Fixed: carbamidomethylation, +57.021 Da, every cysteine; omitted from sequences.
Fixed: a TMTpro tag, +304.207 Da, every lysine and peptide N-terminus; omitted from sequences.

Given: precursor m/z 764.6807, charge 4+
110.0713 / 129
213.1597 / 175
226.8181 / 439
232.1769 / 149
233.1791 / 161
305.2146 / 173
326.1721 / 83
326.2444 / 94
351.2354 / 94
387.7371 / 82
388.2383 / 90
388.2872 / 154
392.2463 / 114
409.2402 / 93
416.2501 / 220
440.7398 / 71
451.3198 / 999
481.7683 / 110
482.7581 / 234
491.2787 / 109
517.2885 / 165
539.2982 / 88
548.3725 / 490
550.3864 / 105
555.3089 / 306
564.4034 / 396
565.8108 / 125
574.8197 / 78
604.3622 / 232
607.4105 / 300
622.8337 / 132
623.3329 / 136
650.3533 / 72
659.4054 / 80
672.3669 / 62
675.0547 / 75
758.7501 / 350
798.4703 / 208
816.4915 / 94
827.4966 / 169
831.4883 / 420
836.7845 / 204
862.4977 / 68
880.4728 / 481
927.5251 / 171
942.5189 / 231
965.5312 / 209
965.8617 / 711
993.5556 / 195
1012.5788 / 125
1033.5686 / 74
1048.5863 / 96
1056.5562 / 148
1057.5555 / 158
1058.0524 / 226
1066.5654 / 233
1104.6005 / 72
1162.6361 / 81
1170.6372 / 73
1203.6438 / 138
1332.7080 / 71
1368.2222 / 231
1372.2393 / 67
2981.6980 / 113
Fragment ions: whole tag 305.2146; y1+ 451.3198; b2+ 491.2787; y2+ 548.3725; b3+ 604.3622; y3-NH3+ 659.4054; y13+++ 675.0547; y9++ 798.4703; b6+ 831.4883; y10++ 862.4977; b8+ 1033.5686; b9+ 1104.6005; b11+ 1332.7080
Call: GEILGGMAAVEQPEKPAAQPK, carrying a sodium ion in place of a proton (+21.982 Da) at an undetermined site
Confidence: uncertain
Observed mass: 3054.694 Da

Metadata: The sample was digested using trypsin. MS instrument: Orbitrap Fusion Lumos.